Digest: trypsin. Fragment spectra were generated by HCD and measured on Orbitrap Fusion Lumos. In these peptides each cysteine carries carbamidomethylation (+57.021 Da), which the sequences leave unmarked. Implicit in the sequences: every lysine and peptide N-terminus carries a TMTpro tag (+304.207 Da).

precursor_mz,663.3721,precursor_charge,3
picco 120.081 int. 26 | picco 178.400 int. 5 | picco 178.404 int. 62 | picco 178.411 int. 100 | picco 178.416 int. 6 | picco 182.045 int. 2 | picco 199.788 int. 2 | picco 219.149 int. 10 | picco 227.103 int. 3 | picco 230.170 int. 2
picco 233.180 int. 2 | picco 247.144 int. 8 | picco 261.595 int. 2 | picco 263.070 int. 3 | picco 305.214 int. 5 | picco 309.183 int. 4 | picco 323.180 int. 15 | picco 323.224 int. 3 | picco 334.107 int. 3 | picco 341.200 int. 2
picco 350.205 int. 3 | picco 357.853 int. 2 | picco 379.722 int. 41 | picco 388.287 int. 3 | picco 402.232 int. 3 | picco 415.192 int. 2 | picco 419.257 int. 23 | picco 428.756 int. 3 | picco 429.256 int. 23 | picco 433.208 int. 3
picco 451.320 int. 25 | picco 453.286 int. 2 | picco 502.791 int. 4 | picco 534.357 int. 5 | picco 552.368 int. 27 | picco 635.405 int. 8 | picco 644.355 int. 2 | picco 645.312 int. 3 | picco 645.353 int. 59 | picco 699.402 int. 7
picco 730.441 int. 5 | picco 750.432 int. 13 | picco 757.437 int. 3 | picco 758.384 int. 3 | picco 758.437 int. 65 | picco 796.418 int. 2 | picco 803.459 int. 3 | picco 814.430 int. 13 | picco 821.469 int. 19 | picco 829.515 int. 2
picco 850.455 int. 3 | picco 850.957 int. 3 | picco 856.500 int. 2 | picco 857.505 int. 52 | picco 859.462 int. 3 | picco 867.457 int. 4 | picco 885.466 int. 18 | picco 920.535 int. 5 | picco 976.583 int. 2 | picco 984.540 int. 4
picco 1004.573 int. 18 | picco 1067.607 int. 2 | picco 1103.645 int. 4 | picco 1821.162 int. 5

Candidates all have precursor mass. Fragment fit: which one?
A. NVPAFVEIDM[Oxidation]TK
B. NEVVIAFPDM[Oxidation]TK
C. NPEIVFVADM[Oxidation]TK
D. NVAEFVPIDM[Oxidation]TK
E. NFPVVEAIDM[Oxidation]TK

(C)
Series b and y, matched ions: 6 for A, 6 for B, 13 for C, 6 for D and 6 for E.

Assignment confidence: 99%
Fragment annotation: 758.437 is b4; 645.353 is b3; 857.505 is b5; 552.368 is y2; 120.081 is imm. F; 451.320 is y1; 419.257 is b1; 821.469 is y5-CH4SO; 1004.573 is b6; 885.466 is y5; 814.430 is y4; 750.432 is y4-CH4SO; 219.149 is int(VF-CO); 247.144 is int(VF); 635.405 is y3-CH4SO; 699.402 is y3; 730.441 is a4; 534.357 is y2-H2O; 305.214 is intact tag; 920.535 is y6-CH4SO; 1103.645 is b7; 867.457 is y5-H2O; 984.540 is y6; 334.107 is int(ADM[Oxidation]); 263.070 is int(DM[Oxidation]); 433.208 is int(FVAD); 227.103 is int(PE); 350.205 is y3++; 976.583 is a6; 341.200 is y3-H2O++; 1067.607 is y7-CH4SO; 796.418 is y4-H2O; 829.515 is a5